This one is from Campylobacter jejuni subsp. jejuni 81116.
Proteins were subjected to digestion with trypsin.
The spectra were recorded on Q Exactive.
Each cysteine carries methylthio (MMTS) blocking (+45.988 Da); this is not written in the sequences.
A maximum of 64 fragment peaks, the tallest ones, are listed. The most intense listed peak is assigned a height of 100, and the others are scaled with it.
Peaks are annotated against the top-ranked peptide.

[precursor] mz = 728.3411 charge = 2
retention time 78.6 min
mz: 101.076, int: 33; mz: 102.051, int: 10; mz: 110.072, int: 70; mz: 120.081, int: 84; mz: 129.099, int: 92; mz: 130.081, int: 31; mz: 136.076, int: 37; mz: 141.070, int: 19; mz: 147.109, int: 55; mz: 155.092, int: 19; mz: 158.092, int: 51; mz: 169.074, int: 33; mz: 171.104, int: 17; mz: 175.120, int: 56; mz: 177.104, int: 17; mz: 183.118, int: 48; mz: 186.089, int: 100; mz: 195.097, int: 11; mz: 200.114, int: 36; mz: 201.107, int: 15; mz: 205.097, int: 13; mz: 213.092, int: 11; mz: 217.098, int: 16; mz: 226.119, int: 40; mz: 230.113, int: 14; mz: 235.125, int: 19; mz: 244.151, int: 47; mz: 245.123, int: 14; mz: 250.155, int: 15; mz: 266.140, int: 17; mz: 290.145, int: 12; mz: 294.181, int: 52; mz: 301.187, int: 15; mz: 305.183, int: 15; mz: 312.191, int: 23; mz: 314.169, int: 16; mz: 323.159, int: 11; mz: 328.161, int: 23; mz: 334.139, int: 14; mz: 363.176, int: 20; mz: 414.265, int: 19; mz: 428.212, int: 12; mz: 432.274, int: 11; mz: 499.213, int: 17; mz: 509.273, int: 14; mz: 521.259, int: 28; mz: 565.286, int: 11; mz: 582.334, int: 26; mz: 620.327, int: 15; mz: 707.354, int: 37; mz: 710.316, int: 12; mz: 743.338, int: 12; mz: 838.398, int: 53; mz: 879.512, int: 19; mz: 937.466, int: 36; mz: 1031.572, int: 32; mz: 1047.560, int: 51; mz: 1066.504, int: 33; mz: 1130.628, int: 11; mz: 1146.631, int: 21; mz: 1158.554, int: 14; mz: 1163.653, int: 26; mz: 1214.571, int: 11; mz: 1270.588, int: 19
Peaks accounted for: 305.183 y3 +ASK | 521.259 y5 +SE | 620.327 y6 +V | 707.354 y7 +S | 838.398 y8 +M | 937.466 y9 +V | 1066.504 y10 +E | 1270.588 y12 +GF | 186.089 b2 +NA | 158.092 a2 | 334.139 int. GFE | 120.081 Imm-F
Matches: {"NAGFEVMSVSEASK": 0.99}
PTMs: none
Backbone bonds with an ion: 8 of 13
From protein: Ketol-acid reductoisomerase (NADP(+)) (ilvC, A8FL53)
Location: 60-73
Precursor neutral mass: 1454.668 Da
Order not shown by the fragments: N1-A2, G3-F4, S10-E11, A12-K14